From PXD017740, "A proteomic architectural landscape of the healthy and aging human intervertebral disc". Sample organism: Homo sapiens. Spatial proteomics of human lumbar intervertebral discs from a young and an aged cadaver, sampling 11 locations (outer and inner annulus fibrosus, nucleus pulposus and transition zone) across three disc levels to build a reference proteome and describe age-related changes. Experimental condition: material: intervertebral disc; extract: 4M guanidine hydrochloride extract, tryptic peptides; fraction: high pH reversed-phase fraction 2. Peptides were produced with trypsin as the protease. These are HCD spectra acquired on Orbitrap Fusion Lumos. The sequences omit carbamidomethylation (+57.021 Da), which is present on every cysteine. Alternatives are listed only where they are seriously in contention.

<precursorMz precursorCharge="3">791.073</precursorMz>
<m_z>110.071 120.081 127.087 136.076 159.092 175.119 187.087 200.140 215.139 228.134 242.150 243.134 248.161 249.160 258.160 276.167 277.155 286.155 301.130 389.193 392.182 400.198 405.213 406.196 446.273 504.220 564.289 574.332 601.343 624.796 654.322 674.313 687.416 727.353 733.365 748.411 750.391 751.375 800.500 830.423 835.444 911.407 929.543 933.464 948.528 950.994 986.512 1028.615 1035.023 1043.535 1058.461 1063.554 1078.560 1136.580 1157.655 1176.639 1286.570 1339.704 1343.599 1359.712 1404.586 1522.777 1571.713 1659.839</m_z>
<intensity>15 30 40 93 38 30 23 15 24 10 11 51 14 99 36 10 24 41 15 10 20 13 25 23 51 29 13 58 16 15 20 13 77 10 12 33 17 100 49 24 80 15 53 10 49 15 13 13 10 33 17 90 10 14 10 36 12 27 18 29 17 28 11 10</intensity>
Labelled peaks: imm. Y (136.076), y6 (687.416), y5 (574.332), y8 (929.543), EI internal (243.134), y4 (446.273), y7 (800.500), b2 (286.155), imm. W (159.092), a2 (258.160), y19²⁺ (1043.535), y1 (175.119), y12 (1359.712), y13 (1522.777), LT internal (215.139), y14²⁺ (830.423), b12 (1343.599), WN internal (301.130), imm. H (110.071), y17²⁺ (950.994), y20²⁺ (1136.580), b3 (400.198), y9 (1028.615), y18²⁺ (986.512), IQ internal (242.150), b14 (1571.713), y10 (1157.655), y19-NH3²⁺ (1035.023), y14 (1659.839), y2 (276.167)
Plausible peptides: {"VWNAGALHYSDEVEIIQGLTR": "99%"}
Modifications: none | Molecular formula: C106H163N29O33 | Share of listed intensity explained: 48% | Backbone bonds with an ion: 16 of 20 | From protein: Collagen alpha-1(VI) chain (COL6A1, P12109) | Residues: 85-105 | Precursor neutral mass: 2370.197 Da | Peptide ends: one end was not made by the enzyme